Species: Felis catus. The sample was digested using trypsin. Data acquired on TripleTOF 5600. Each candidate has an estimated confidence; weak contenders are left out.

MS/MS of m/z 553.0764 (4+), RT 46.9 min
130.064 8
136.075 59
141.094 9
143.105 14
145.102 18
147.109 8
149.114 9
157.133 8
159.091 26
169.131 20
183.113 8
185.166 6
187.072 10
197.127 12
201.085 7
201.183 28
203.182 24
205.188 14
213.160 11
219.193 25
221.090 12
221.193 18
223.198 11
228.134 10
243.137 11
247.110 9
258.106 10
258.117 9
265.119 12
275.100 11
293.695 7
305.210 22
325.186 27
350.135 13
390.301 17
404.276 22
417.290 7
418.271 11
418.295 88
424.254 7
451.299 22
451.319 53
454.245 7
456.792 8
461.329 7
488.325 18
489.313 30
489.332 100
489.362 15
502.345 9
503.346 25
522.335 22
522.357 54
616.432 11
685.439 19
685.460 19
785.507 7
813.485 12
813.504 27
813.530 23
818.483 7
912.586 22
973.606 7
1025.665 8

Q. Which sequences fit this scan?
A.
1. (+304.21)-LAPVQVLEYGEAIAK(+304.21)	99%

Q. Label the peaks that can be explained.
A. 136.075 imm Y; 305.210 tag ion; 325.186 PVQ internal; 350.135 EYG internal; 390.301 a1; 418.271 y5²⁺; 418.295 b1; 424.254 PVQV internal; 451.319 y1; 489.332 b2; 522.357 y2; 685.460 b4; 813.504 b5; 818.483 y5-NH3; 912.586 b6; 1025.665 b7

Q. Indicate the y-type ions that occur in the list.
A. y1, y2 and y5.